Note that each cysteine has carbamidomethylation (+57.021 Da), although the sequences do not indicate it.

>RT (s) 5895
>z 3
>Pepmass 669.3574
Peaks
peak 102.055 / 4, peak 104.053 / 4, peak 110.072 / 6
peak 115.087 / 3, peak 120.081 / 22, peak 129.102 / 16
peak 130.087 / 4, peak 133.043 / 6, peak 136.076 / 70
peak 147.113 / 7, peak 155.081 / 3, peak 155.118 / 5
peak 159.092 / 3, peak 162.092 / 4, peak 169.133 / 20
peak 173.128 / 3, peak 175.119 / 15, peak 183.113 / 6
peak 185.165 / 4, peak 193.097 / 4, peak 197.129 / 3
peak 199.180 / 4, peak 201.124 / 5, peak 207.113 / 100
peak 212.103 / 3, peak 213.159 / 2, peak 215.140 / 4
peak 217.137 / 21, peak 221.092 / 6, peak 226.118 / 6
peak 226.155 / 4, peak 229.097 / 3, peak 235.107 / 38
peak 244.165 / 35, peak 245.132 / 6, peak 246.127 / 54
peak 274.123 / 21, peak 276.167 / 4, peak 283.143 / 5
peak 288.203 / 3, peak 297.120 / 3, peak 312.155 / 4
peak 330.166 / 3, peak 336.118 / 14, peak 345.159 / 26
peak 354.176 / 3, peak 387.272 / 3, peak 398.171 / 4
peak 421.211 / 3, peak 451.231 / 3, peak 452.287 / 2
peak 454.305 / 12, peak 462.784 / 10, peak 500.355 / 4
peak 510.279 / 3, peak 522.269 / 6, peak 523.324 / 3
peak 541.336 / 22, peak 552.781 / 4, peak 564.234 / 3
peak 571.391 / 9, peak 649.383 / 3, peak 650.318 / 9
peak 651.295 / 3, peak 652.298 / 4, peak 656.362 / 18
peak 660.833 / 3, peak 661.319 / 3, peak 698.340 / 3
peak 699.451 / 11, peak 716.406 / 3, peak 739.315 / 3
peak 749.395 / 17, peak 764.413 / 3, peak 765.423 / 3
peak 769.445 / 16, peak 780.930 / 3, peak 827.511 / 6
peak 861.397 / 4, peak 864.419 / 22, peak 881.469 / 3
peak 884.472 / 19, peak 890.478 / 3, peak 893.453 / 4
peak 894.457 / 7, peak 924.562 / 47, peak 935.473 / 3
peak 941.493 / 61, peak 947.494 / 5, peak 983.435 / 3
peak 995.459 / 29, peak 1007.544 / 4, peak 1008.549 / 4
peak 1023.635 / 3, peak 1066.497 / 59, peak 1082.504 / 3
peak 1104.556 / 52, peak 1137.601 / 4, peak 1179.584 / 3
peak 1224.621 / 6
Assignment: IMDSFKNM[Oxidation]VPQQALVIR, almost certain
PTMs: oxidation on M8
Mass error: +0.7 ppm
Bond coverage: 10 of 16
Protein: Sodium/potassium-transporting ATPase subunit alpha-2 (Atp1a2, Q6PIE5)
Measured neutral mass: 2005.050 Da
Stretches of unproven order: I1-M2, D3-M8
Fragment ions: 104.053 Imm-M; 120.081 Imm-F; 175.119 y1; 217.137 a2; 245.132 b2; 288.203 y2; 387.272 y3; 462.784 y8(2+); 500.355 y4; 571.391 y5; 699.451 y6; 827.511 y7; 881.469 y15(2+); 924.562 y8; 983.435 b8; 1023.635 y9; 1082.504 b9
Looks chimeric with: SFYGDLDSPLPK/2 at m/z 669.83, with 147.113 y1; 235.107 b2; 244.165 y2; 398.171 b3; 454.305 y4; 541.336 y5; 656.362 y6; 769.445 y7; 884.472 y8; 941.493 y9; 1104.556 y10

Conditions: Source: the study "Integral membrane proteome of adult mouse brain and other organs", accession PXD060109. Species: Mus musculus. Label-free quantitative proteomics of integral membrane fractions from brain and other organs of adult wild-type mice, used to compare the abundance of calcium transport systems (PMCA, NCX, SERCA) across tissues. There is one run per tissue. Sample details: genotype: wild type; material: forebrain; extract: integral membrane fraction (carbonate-extracted); time: adult. Digestion was done with trypsin.